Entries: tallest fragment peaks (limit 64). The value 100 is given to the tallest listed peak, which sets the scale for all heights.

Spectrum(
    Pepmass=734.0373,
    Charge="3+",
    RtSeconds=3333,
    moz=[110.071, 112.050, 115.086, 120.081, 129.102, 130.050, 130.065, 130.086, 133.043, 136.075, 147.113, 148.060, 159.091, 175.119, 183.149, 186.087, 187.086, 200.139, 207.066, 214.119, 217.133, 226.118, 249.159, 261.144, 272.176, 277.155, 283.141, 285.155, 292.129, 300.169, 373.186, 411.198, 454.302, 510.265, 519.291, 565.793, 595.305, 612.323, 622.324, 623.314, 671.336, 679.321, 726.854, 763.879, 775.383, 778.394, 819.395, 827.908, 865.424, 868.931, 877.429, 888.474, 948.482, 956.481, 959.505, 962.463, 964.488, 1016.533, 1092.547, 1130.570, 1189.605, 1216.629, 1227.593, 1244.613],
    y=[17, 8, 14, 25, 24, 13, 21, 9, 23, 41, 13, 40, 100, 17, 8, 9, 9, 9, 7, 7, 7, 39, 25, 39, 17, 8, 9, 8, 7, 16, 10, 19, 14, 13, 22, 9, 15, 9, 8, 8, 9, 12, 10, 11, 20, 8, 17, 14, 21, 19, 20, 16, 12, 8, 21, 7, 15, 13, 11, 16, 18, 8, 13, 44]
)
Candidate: NPRPFYLAGNNPQGQVWIE [99%]
Modified residues: none
Molecular formula: C101H146N28O28
Calculated mass: 2199.0861 Da
Bond coverage: 13 of 18
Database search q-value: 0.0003
Neutral mass: 2199.090 Da
Assigned peaks:
- 120.08: Imm-F
- 130.05: y1-H2O
- 136.08: Imm-Y
- 148.06: y1
- 159.09: Imm-W
- 186.09: int. QG
- 226.12: int. PQ
- 249.16: int. YL-CO
- 261.14: y2
- 272.18: int. WI-CO
- 277.16: int. YL
- 283.14: int. PQG
- 285.16: int. GQV
- 300.17: int. WI
- 411.20: int. PQGQ
- 510.27: int. PQGQV
- 565.79: b10²⁺
- 595.31: b5-NH3
- 612.32: b5
- 671.34: b12²⁺
- 726.85: b13-NH3²⁺
- 763.88: b14²⁺
- 775.38: b6
- 819.40: b15-NH3²⁺
- 827.91: b15²⁺
- 868.93: b16-NH3²⁺
- 877.43: b16²⁺
- 888.47: b7
- 956.48: y8
- 959.51: b8
- 1016.53: b9
- 1130.57: b10
- 1227.59: b11-NH3
- 1244.61: b11

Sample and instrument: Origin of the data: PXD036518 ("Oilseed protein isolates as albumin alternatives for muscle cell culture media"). Recorded for this sample: organism: Brassica napus; material: rapeseed protein isolate; extract: alkaline extraction, acid precipitation, soluble at pH 7.2, ultrafiltration 3 kDa. The proteins had been digested by trypsin. Instrument: Orbitrap Exploris 480 (fragmentation by HCD).